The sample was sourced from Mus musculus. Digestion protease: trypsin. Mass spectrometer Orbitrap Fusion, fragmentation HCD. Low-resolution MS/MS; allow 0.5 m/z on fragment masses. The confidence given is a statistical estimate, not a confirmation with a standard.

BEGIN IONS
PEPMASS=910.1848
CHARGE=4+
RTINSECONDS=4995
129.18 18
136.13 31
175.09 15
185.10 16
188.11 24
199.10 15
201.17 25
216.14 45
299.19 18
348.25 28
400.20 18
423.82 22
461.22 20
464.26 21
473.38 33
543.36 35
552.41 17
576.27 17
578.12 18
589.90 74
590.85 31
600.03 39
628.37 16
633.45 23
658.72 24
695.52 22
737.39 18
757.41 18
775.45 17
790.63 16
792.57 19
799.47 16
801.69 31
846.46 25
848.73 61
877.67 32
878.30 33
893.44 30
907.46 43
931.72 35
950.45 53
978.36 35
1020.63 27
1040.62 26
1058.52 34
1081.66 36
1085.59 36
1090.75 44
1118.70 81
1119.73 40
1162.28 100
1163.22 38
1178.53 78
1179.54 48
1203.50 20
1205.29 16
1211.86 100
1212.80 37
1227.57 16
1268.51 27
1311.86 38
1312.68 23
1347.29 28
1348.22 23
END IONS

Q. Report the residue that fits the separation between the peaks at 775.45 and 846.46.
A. The gap amounts to 71.01; the matching residue is alanine (A) at residue mass 71.04.

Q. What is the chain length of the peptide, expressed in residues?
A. 38 amino acid residues.

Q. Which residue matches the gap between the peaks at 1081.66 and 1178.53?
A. That is a gap of 96.87, so it matches proline (P) (residue mass 97.05).

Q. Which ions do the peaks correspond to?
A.
ion	m/z
y24^2	1211.86
y23^2	1162.28
y22^2	1118.70
y11	1178.53
y11^2	589.90
y9	950.45
y11 M+1	1179.54
b2	216.14
y26^2	1311.86
y10	1081.66
b13-18	1085.59
y28^3	931.72
y8	893.44
y27^2	1347.29
y3	348.25
y25^2	1268.51
b10	846.46
a2	188.11
b7 or y12^2	633.45
b10^2	423.82
y4	461.22
b4-18	400.20
b9-18	757.41
y1-18	129.18
b3-18	299.19
b13^2	552.41
b9	775.45
y5	576.27
b2-17	199.10

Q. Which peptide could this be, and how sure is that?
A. NTTTGASAAAVASLVSGPLSHSASFSSPMGSTEDLNSK
Conf.: 0.99

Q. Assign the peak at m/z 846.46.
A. Peak m/z 846.46 -> b10: the first 10 residues (NTTTGASAAA), charge 1+.

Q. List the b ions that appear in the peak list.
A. b2, b9, b10 and b13.

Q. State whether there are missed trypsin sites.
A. None.

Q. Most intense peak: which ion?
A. The peak at m/z 1211.86 belongs to y24^2, i.e. the last 24 residues (VSGPLSHSASFSSPMGSTEDLNSK), charge 2+.